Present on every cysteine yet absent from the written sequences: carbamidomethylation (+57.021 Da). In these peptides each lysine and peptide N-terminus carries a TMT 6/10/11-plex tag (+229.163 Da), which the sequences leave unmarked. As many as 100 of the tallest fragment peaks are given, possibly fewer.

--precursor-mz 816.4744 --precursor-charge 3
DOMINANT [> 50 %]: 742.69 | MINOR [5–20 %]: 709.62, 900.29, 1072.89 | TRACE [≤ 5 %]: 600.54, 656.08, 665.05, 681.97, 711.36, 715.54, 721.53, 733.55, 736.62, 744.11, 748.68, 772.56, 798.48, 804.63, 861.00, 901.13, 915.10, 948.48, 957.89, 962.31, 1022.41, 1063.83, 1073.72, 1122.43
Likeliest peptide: GTTLIINLSSVLKDETVW (prob. 75%)
Neutral mass: 2446.401 Da
Fragment ions: b16++ at 1072.89, b13++ at 900.29, b5 at 715.54, b17++ at 1122.43, b11-H2O++ at 656.08, b12++ at 721.53

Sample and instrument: Source organism: Rattus norvegicus. The digestion used trypsin. Instrument = Orbitrap Fusion Lumos; fragmentation = CID. Fragment m/z values are accurate only to about 0.5.